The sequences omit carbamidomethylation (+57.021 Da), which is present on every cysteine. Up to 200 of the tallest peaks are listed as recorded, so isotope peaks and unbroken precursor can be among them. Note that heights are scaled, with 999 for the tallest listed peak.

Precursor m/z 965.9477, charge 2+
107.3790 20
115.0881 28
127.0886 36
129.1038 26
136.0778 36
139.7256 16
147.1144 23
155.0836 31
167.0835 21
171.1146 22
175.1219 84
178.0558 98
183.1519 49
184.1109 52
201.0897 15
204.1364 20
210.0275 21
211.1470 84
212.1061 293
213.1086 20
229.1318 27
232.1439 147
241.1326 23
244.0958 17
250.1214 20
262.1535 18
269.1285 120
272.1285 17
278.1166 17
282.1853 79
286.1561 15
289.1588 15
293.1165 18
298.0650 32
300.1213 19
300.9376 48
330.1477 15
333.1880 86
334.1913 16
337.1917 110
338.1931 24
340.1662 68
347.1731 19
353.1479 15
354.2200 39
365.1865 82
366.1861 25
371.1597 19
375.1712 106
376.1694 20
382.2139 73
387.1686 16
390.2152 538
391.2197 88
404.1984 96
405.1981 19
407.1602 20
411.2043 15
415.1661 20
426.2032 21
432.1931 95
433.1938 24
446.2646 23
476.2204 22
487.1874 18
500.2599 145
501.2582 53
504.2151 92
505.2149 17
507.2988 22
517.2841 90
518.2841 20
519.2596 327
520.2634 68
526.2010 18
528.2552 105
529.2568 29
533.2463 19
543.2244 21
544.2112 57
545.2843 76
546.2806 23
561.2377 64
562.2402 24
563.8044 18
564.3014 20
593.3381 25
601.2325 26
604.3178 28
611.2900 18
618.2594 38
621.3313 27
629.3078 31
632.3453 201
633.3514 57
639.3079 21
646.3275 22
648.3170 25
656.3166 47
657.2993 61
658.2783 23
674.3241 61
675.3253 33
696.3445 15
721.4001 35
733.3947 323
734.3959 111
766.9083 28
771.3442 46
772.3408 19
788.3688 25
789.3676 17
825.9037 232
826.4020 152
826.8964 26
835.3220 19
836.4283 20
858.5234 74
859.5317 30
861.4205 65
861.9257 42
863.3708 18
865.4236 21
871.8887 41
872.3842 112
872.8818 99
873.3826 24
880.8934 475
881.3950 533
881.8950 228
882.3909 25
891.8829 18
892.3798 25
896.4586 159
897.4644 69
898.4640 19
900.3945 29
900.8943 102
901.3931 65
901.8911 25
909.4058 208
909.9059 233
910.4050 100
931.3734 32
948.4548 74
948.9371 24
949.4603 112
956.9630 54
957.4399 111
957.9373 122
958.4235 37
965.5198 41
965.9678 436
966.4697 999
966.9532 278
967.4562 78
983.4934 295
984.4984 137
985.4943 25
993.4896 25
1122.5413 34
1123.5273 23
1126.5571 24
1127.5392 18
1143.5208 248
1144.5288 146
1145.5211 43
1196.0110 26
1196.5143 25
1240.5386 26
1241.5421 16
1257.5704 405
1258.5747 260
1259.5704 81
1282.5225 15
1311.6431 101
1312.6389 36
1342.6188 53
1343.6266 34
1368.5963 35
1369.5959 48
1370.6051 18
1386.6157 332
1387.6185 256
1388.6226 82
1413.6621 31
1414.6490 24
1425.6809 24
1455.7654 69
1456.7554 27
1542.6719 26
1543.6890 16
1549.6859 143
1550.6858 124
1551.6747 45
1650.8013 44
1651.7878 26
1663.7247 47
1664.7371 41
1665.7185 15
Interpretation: IGPNYENCSYTLEGTGR (prob. 0.99)
Modified residues: only the fixed ones
Elemental formula: C81H123N23O30S
Precursor mass error: +14.6 ppm
Backbone bonds with an ion: 15 of 16
Assignments:
175.1219  y1
232.1439  y2
390.2152  y4
519.2596  y5
632.3453  y6
733.3947  y7
896.4586  y8
983.4934  y9
1143.5208  y10
1257.5704  y11
1386.6157  y12
1549.6859  y13
1663.7247  y14
880.8934  y15^2
909.4058  y16^2
171.1146  b2
382.2139  b4
545.2843  b5
674.3241  b6
788.3688  b7
1240.5386  y11-NH3
1368.5963  y12-H2O
1369.5959  y12-NH3
871.8887  y15-H2O^2
872.3842  y15-NH3^2
900.3945  y16-H2O^2
900.8943  y16-NH3^2
365.1865  b4-NH3
528.2552  b5-NH3
656.3166  b6-H2O
657.2993  b6-NH3
771.3442  b7-NH3
931.3734  b8-NH3
1282.5225  b11-NH3
354.2200  a4
517.2841  a5
646.3275  a6
957.4399  p-NH3^2
127.0886  int(GP-CO)
155.0836  int(GP)
184.1109  int(PN-CO)
212.1061  int(PN)
244.0958  int(EN)
250.1214  int(NY-CO)
269.1285  int(GPN)
278.1166  int(NY)
293.1165  int(YE)
375.1712  int(PNY)
407.1602  int(NYE)
432.1931  int(GPNY)
504.2151  int(PNYE)
618.2594  int(PNYEN)
136.0778  imm(Y)
213.1086  int(PN) M+1
366.1861  b4-NH3 M+1
391.2197  y4 M+1
433.1938  int(GPNY) M+1
505.2149  int(PNYE) M+1
518.2841  a5 M+1
520.2634  y5 M+1
529.2568  b5-NH3 M+1
633.3514  y6 M+1
675.3253  b6 M+1
734.3959  y7 M+1
772.3408  b7-NH3 M+1
789.3676  b7 M+1
872.8818  y15-NH3^2 M+1
873.3826  y15-NH3^2 M+2
881.3950  y15^2 M+1
881.8950  y15^2 M+2
882.3909  y15^2 M+3
897.4644  y8 M+1
898.4640  y8 M+2
901.3931  y16-NH3^2 M+1
901.8911  y16-NH3^2 M+2
909.9059  y16^2 M+1
910.4050  y16^2 M+2
957.9373  p-NH3^2 M+1
984.4984  y9 M+1
985.4943  y9 M+2
1144.5288  y10 M+1
1241.5421  y11-NH3 M+1
1258.5747  y11 M+1
1259.5704  y11 M+2
1370.6051  y12-NH3 M+1
1387.6185  y12 M+1
1388.6226  y12 M+2
1550.6858  y13 M+1
1664.7371  y14 M+1

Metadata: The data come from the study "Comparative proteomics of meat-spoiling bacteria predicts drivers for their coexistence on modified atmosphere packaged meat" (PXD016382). Enzyme used for proteolysis: trypsin. Peptides were fragmented with HCD and the spectra were recorded on Q Exactive HF-X.